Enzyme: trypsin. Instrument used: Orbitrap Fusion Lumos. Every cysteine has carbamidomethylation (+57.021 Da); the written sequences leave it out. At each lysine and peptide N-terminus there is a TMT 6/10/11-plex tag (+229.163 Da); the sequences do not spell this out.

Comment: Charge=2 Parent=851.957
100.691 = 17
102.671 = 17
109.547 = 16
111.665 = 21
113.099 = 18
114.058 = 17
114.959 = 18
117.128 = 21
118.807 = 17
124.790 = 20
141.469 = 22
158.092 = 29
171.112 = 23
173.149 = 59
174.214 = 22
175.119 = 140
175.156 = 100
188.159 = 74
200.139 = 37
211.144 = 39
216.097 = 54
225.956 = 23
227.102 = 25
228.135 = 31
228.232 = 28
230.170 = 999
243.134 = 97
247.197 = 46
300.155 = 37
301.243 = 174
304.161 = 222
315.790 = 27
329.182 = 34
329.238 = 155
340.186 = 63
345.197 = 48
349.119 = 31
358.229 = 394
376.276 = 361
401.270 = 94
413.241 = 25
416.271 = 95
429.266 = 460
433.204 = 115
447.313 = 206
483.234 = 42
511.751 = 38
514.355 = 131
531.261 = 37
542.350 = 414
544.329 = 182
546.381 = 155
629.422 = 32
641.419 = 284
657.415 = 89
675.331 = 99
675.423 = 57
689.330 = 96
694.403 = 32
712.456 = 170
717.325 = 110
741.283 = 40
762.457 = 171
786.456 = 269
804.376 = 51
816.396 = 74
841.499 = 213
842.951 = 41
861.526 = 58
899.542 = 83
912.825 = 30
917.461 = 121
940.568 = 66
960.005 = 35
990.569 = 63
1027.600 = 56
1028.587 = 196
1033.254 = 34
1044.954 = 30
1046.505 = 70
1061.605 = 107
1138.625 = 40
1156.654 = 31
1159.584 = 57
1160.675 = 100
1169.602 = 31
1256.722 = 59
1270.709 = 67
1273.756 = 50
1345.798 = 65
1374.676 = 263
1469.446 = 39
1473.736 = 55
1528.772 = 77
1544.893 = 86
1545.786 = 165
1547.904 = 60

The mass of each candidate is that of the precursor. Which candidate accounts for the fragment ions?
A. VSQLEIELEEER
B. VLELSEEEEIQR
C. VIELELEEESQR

The answer is VSQLEIELEEER, option A. The number of matched b and y ions is 17 for A, 4 for B and 4 for C.

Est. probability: 0.99
What each peak is: 175.119 y1 | 304.161 y2 | 433.204 y3 | 675.331 y5 | 804.376 y6 | 917.461 y7 | 1046.505 y8 | 1159.584 y9 | 1374.676 y11 | 329.238 b1 | 416.271 b2 | 544.329 b3 | 657.415 b4 | 786.456 b5 | 899.542 b6 | 1028.587 b7 | 1270.709 b9 | 158.092 y1-NH3 | 301.243 a1 | 629.422 a4 | 842.951 prec-H2O++ | 329.182 internal-SQL | 230.170 whole tag